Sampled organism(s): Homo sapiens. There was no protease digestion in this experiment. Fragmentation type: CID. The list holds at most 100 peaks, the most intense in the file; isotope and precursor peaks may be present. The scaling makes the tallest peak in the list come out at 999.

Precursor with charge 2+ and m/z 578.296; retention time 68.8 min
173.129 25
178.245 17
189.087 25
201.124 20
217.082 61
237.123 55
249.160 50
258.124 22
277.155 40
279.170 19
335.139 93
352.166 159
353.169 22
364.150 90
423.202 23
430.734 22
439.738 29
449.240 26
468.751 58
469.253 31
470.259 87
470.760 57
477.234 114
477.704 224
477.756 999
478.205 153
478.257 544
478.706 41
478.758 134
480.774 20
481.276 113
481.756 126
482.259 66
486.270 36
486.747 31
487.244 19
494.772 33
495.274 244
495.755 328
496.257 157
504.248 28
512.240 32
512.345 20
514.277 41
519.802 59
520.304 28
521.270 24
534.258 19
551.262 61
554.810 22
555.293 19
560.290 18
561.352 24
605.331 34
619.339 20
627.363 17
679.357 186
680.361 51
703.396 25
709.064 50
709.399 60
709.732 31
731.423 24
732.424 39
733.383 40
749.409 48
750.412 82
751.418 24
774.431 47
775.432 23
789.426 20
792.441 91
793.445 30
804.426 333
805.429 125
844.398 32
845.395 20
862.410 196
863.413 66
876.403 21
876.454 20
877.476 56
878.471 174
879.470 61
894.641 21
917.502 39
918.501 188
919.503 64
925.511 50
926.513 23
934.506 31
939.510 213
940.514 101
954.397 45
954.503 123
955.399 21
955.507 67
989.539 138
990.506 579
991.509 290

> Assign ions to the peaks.
352.166 (y(2)+) | 423.202 (y(3)+) | 551.262 (y(4)+) | 679.357 (y(5)+) | 792.441 (y(6)+) | 939.510 (y(7)+) | 470.259 (y(7)++) | 217.082 (b(2)+) | 364.150 (b(3)+) | 477.234 (b(4)+) | 605.331 (b(5)+) | 733.383 (b(6)+) | 804.426 (b(7)+) | 990.506 (b(8)+) | 495.755 (b(8)++) | 486.747 (b(8)-H2O++) | 189.087 (a(2)+) | 449.240 (a(4)+) | 514.277 (internal KQAW) | 353.169 (y(2)+ 13C) | 470.760 (y(7)++ 13C) | 487.244 (b(8)-H2O++ 13C) | 496.257 (b(8)++ 13C) | 680.361 (y(5)+ 13C) | 793.445 (y(6)+ 13C) | 805.429 (b(7)+ 13C) | 940.514 (y(7)+ 13C) | 991.509 (b(8)+ 13C)

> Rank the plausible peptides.
1. SEFLKQAWF	0.99
Probable co-eluting peptide: SLPTFRSSLF, 2+, precursor 577.81. Ions: 201.124 (b(2)+) | 279.170 (y(2)+) | 789.426 (b(7)+) | 876.454 (b(8)+) | 954.503 (y(8)+) | 989.539 (b(9)+)